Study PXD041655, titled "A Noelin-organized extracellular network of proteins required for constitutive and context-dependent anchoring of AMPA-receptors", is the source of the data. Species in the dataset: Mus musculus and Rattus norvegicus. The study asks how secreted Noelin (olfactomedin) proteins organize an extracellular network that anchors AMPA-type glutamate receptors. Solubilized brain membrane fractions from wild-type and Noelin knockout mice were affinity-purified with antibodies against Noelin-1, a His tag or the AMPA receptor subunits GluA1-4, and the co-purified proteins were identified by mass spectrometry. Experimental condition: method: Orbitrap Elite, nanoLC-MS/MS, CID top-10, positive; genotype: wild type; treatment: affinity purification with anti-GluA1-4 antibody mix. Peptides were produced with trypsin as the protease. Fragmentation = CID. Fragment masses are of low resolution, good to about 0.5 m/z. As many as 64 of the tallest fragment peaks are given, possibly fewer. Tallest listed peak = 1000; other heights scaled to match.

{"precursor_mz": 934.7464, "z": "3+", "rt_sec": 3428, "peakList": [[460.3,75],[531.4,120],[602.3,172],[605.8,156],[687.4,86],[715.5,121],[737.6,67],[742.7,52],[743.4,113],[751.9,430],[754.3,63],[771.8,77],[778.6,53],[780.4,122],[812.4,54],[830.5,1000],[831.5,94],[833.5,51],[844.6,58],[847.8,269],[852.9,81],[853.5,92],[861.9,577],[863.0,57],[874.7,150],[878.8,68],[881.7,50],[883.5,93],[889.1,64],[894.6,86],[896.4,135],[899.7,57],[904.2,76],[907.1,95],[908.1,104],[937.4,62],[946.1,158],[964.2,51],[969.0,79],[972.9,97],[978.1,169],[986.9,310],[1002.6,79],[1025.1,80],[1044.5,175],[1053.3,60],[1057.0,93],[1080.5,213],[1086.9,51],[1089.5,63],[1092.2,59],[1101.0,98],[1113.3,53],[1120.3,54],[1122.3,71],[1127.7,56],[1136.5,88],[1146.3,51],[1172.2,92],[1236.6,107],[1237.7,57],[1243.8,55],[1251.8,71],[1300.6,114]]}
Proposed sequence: NHEMLEGNERYEGYC[Trioxidation]VDLAAEIAK
Assignment confidence: 90%
PTMs: trioxidation on C15
Chemical formula: C117H180N32O44S2
Error: -3.5 ppm
Backbone bonds with an ion: 14 of 23
Precursor neutral mass: 2801.217 Da
Order not fixed by the main ion series: N1-L5, G7-R10, I22-K24
Matched peaks: 830.5 (y8), 861.9 (b14(2+)), 751.9 (b12(2+)), 986.9 (b16(2+)), 1080.5 (y10), 1044.5 (b17(2+)), 602.3 (y6), 978.1 (b16-18(2+)), 605.8 (b10(2+)), 780.4 (b13(2+)), 715.5 (y13(2+) or y7), 531.4 (y5), 1300.6 (y12), 1236.6 (b21(2+)), 1101.0 (b18(2+)), 831.5 (y8 isotope), 1172.2 (b20(2+)), 1136.5 (b19(2+)), 687.4 (b11(2+)), 852.9 (b14-18(2+)), 1025.1 (y18(2+)), 460.3 (y4), 1089.5 (y19(2+)), 754.3 (b6), 937.4 (b15(2+)), 812.4 (y8-18)